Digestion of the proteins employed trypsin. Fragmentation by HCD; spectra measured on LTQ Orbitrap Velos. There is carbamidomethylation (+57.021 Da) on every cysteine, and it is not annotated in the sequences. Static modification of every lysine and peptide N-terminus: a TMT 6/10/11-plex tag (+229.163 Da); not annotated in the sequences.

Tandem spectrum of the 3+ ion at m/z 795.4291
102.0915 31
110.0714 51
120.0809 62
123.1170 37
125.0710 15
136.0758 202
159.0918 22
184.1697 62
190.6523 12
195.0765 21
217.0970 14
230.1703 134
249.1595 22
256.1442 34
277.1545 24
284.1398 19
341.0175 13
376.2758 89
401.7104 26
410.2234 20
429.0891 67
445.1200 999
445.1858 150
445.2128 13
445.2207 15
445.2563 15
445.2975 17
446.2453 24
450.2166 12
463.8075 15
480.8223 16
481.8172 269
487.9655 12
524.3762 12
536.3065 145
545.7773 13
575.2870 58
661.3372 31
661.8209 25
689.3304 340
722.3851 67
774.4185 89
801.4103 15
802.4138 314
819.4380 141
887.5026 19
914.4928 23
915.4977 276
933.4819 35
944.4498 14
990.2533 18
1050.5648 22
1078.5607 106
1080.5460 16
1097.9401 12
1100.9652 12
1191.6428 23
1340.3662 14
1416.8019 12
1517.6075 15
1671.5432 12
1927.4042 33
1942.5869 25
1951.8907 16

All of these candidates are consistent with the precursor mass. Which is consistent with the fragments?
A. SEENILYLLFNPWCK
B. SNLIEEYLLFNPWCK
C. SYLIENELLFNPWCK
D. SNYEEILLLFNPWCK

A

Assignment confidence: 99%
Annotation: 120.0809 = F immonium; 136.0758 = Y immonium; 159.0918 = W immonium; 230.1703 = whole tag; 249.1595 = int(LY-CO); 256.1442 = int(PW-CO); 277.1545 = int(LY); 284.1398 = int(PW); 376.2758 = y(1); 401.7104 = y(4)-NH3(2+); 410.2234 = y(4)(2+); 446.2453 = b(2); 536.3065 = y(2); 575.2870 = b(3); 661.3372 = a(4); 689.3304 = b(4); 722.3851 = y(3); 774.4185 = a(5); 802.4138 = b(5); 819.4380 = y(4); 887.5026 = a(6); 915.4977 = b(6); 933.4819 = y(5); 1050.5648 = a(7); 1078.5607 = b(7); 1080.5460 = y(6); 1191.6428 = b(8)